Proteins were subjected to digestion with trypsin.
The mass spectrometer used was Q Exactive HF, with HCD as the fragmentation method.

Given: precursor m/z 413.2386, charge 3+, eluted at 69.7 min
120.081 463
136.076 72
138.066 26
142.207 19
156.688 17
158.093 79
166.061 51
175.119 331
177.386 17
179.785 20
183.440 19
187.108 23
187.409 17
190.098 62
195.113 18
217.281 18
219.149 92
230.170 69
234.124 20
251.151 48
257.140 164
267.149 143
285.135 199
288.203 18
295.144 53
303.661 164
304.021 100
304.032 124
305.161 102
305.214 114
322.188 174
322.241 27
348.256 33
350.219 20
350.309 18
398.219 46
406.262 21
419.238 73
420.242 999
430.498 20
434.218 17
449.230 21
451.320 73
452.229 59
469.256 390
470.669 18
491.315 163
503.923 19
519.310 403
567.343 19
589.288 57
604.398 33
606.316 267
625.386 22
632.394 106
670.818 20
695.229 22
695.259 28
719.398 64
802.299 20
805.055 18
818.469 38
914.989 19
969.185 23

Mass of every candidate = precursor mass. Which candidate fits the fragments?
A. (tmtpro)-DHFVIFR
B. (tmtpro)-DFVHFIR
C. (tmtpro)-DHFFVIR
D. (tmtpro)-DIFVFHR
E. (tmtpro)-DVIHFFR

Answer: E

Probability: 99%
Interpreted peaks:
120.081  immonium F
158.093  y1-NH3
175.119  y1
251.151  internal-IH
257.140  internal-HF-CO
267.149  internal-FF-CO
285.135  internal-HF
295.144  internal-FF
303.661  y4²⁺
305.161  y2-NH3
305.214  whole tag
322.188  y2
350.219  internal-VIH
398.219  internal-IHF
420.242  b1
452.229  y3-NH3
469.256  y3
491.315  a2
519.310  b2
589.288  y4-NH3
604.398  a3
606.316  y4
632.394  b3
719.398  y5
818.469  y6